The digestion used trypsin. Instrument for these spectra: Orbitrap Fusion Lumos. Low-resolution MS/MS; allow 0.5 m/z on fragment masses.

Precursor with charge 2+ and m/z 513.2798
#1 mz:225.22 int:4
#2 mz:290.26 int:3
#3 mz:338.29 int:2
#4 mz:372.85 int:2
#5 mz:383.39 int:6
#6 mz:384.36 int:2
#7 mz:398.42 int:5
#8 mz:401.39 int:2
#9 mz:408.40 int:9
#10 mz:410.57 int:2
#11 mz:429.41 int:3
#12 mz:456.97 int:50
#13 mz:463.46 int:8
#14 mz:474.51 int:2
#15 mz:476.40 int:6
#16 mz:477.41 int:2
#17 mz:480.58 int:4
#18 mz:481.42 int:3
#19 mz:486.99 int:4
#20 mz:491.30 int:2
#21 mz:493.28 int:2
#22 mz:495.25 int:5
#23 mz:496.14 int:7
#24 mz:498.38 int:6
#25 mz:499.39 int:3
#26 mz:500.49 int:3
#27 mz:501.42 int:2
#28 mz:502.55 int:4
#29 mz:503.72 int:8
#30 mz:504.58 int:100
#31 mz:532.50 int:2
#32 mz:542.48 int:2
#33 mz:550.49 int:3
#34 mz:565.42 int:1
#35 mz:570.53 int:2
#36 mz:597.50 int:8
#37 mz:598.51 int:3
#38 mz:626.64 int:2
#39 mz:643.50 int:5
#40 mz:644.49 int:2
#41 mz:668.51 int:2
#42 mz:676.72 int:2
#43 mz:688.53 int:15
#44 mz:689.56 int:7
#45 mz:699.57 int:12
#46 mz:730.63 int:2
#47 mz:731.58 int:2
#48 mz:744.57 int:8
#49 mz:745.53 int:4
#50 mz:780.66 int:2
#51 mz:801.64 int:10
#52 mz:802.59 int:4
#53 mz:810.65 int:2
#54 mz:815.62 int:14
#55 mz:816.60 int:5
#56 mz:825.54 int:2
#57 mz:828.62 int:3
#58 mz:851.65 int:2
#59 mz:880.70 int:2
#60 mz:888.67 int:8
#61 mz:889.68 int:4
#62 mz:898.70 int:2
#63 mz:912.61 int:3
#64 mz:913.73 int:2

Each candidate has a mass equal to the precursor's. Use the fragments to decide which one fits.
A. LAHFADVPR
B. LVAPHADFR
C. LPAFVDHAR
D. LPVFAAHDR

C
Ion matches (b and y): 3 for A, 3 for B, 13 for C and 7 for D.

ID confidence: very high
Marked peaks: {"y3 +HAR": 383.39, "y4 +D": 498.38, "y5 +V": 597.50, "y6 +F": 744.57, "y7 +A": 815.62, "y7 2+": 408.40, "y8 +P": 912.61, "y8 2+": 456.97, "b4": 429.41, "b6 +VD": 643.50, "a4": 401.39, "a5": 500.49, "p-H2O 2+": 504.58, "y3 M+1": 384.36, "y4 M+1": 499.39, "y5 M+1": 598.51, "b6 M+1": 644.49, "y6 M+1": 745.53, "y7 M+1": 816.60, "y8 M+1": 913.73}